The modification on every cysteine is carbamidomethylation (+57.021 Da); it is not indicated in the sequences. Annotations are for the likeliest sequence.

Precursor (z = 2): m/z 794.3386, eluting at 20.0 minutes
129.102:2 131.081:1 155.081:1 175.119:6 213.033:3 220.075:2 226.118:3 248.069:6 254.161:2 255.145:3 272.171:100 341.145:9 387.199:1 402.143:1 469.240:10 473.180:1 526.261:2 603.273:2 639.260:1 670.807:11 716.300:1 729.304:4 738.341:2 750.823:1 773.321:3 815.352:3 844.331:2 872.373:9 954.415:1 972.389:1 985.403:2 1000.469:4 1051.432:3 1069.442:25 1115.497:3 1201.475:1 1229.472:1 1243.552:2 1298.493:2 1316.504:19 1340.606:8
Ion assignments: 175.119 y1, 272.171 y2, 387.199 y3, 603.273 y5, 815.352 y7, 872.373 y8, 1000.469 y9, 1115.497 y10, 1243.552 y12, 1340.606 y13, 670.807 y13(2+), 750.823 y14(2+), 248.069 b2, 402.143 b4, 473.180 b5, 716.300 b7, 773.321 b8, 985.403 b10, 1201.475 b12, 1316.504 b13, 254.161 y2-H2O, 255.145 y2-NH3, 1298.493 b13-H2O, 220.075 a2, 155.081 int PG, 226.118 int PGA, 341.145 int PGAD, 469.240 int PGADK, 526.261 int PGADKG
Top hit: SCPGADKGPDTDDPR (0.99)
Modifications: only the fixed ones; Elemental formula: C62H98N20O27S; Intensity explained: 82%; Cleavages seen: 12 of 14; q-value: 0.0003; From protein: Protein kinase C alpha type (PRKCA, P04409); Position in protein: 85-99; Peptide ends: one end was not made by the enzyme

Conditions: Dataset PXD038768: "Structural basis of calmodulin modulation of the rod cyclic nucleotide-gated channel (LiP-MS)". The sample is from Bos taurus. The proteins had been digested by trypsin. How were the spectra acquired? On Orbitrap Exploris 480, using HCD.